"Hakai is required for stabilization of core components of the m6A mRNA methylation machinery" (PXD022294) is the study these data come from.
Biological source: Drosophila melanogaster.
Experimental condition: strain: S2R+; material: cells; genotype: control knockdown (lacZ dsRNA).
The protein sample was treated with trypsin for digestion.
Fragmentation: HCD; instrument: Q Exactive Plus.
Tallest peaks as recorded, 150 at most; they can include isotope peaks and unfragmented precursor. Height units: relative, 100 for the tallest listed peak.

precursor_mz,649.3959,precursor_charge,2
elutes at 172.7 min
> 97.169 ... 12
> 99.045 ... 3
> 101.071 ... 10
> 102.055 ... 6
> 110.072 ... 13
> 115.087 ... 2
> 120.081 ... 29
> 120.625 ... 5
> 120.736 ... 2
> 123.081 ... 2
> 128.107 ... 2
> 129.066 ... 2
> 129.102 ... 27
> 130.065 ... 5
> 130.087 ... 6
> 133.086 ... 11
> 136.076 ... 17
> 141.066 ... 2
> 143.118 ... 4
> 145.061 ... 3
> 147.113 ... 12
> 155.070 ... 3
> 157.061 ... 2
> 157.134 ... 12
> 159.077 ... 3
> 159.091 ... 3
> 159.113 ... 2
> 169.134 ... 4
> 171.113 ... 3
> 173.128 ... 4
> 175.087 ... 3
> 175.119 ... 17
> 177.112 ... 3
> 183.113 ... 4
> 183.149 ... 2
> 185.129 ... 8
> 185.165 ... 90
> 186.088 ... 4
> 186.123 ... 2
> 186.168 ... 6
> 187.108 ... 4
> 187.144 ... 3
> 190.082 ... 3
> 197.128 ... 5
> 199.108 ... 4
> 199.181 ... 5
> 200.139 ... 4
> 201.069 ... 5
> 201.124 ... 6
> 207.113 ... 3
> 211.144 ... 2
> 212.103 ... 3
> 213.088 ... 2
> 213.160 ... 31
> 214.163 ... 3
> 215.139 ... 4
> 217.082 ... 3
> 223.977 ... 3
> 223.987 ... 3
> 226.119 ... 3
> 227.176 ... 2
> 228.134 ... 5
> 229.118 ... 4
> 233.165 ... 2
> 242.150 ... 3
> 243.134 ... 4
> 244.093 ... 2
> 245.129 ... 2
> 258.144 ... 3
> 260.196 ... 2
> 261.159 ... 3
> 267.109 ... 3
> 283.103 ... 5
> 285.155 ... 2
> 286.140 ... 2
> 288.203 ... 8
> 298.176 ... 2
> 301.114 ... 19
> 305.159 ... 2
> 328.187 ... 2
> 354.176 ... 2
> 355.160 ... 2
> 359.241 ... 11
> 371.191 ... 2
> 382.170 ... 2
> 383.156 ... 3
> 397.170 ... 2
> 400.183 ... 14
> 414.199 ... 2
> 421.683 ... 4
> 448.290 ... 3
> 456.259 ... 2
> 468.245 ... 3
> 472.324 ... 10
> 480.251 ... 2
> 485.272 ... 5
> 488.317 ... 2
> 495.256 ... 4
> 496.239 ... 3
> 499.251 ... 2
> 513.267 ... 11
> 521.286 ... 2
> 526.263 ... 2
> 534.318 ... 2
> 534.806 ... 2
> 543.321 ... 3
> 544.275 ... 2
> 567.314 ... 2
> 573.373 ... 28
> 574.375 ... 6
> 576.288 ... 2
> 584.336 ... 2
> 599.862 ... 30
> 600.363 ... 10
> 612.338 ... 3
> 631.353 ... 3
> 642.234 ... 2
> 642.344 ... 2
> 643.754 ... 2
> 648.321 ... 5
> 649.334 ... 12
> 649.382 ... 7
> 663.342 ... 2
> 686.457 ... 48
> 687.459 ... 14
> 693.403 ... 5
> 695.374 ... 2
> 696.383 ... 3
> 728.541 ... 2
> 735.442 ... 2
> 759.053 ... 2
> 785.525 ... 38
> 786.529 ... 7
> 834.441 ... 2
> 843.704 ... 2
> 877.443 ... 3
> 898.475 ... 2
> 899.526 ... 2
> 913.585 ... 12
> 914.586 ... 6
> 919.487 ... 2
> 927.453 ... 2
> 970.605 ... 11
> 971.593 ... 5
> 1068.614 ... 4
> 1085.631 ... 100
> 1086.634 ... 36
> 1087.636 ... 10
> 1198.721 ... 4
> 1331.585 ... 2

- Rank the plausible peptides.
  VLN[Deamidated]GQVITLALR (very strong, 99%)

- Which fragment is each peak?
  y10: 1085.631
a2: 185.165
y6: 686.457
y7: 785.525
y10 isotope: 1086.634
b2: 213.160
y11++: 599.862
y5: 573.373
internal N[Deamidated]GQ: 301.114
y1: 175.119
internal N[Deamidated]GQV: 400.183
y6 isotope: 687.459
y8: 913.585
internal LA-CO: 157.134
y9: 970.605
y3: 359.241
b5: 513.267
y10 2nd isotope: 1087.636
imm Q: 101.071
y4: 472.324
y11++ isotope: 600.363
y2: 288.203
internal LA: 185.129
y7 isotope: 786.529
y8 isotope: 914.586
y5 isotope: 574.375
internal LN[Deamidated]-CO: 201.124
a2 isotope: 186.168
a5: 485.272
internal IT-H2O: 197.128
internal QV: 228.134
y10-NH3: 1068.614
internal QV-CO: 200.139
b5-H2O: 495.256
internal LN[Deamidated]: 229.118
internal IT: 215.139
internal GQ: 186.088
y11: 1198.721
y10++: 543.321
b6: 612.338
internal IT-CO: 187.144
b5-NH3: 496.239
y8-H2O++: 448.290
b2 isotope: 214.163
internal LN[Deamidated]G: 286.140
b3: 328.187
y10-NH3++: 534.806
internal GQV: 285.155
y10-H2O++: 534.318
internal LN[Deamidated]GQ: 414.199

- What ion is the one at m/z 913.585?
  The ion at m/z 913.585 is y8, corresponding to the last 8 residues (QVITLALR), charge 1+.

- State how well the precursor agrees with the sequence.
  m/z (calc) = 649.3955; error = +0.5 ppm.

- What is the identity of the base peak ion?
  m/z: 1085.631 | Ion: y10 | Description: the last 10 residues (NGQVITLALR), charge 1+